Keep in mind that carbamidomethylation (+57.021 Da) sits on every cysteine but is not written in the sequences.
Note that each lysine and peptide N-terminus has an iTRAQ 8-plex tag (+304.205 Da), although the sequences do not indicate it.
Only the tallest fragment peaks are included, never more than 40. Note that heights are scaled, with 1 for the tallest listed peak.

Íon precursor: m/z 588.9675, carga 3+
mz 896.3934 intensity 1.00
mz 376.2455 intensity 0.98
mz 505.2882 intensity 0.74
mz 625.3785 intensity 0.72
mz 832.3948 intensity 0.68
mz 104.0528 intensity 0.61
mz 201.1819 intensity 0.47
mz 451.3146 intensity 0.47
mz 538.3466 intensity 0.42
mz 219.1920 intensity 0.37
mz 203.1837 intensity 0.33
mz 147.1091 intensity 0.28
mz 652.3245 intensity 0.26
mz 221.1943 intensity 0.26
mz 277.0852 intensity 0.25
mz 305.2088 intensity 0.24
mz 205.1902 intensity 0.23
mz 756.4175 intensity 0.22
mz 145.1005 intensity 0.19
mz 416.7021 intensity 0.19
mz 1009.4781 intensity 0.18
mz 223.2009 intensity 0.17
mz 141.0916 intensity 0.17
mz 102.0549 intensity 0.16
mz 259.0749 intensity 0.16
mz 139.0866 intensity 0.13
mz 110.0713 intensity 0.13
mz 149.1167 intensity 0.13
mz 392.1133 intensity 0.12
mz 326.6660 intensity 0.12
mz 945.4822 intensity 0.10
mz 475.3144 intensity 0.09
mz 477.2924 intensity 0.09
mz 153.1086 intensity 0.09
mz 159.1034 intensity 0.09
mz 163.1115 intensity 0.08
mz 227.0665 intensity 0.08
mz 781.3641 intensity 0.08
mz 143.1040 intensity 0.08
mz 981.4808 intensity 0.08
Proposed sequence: AEM[+15.9949]EDLMSSK
Confidence in the match: 0.99
Also possible: none found
Modified residues: oxidation on M3 | Formula: C59[13C]14H125N17[15N]2O26S2 | Mass error: -5.0 ppm | Explained intensity: 66% | Bonds covered: 9 of 9 | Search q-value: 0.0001 | Measured neutral mass: 1763.881 Da | Residues the ladder does not order: none
Identified fragments: 102.0549: imm(E), 104.0528: imm(M), 259.0749: int(EM[+15.9949]-H2O), 277.0852: int(EM[+15.9949]), 305.2088: cleaved tag, 376.2455: b1, 451.3146: y1, 477.2924: a2, 505.2882: b2, 538.3466: y2, 625.3785: y3, 652.3245: b3, 756.4175: y4, 781.3641: b4, 832.3948: b5-CH4SO, 896.3934: b5, 945.4822: b6-CH4SO, 981.4808: a6, 1009.4781: b6

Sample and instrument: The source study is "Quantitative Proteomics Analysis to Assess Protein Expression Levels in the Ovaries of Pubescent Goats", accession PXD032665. Derived from Capra hircus. Sample conditions: strain: Anhui white goat; material: ovary; itraq mix: prepubertal and pubertal ovaries. The digestion used trypsin. Spectrometer: Q Exactive HF.